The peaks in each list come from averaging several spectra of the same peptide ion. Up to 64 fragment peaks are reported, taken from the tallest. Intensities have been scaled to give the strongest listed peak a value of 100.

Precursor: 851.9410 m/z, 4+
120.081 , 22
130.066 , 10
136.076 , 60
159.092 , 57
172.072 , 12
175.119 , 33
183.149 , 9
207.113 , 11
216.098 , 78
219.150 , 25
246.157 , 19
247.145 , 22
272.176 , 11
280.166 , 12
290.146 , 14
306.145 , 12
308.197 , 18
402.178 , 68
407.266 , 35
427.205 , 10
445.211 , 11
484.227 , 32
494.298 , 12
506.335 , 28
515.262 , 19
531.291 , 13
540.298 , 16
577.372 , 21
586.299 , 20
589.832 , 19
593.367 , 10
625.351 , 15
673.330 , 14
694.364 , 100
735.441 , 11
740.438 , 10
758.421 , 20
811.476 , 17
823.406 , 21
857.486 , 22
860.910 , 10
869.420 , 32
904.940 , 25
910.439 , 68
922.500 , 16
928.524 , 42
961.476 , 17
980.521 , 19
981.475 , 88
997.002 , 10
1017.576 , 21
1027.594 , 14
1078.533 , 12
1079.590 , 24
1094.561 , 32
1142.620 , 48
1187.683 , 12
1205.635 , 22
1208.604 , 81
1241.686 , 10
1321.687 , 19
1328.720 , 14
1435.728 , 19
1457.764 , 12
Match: TNWLASPPLVVAYALAGNMNINLASEPIGHDR (prob. 0.99)
PTMs: none; Chemical formula: C152H238N42O45S; Theoretical neutral mass: 3403.7347 Da; Bonds covered: 24 of 31; Protein match: Aconitate hydratase A (acnA, P25516); Location: 546-577
Annotated peaks: y1 at 175.119, y2 at 290.146, y3 at 427.205, y4 at 484.227, y6 at 694.364, y7 at 823.406, y8 at 910.439, y9 at 981.475, y10 at 1094.561, y11 at 1208.604, y12 at 1321.687, y13 at 1435.728, y16(2+) at 869.420, y17(2+) at 904.940, y18(2+) at 961.476, y19(2+) at 997.002, y20(2+) at 1078.533, b2 at 216.098, b3 at 402.178, b4 at 515.262, b5 at 586.299, b6 at 673.330, b9 at 980.521, b10 at 1079.590, y16-NH3(2+) at 860.910, internal-GN at 172.072, internal-AYA at 306.145, internal-PPL at 308.197, internal-PPLV at 407.266, internal-PPLVV at 506.335, internal-PPLVVA at 577.372, imm(Y) at 136.076, imm(W) at 159.092

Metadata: The sample was obtained from Escherichia coli. The data were collected using HCD fragmentation.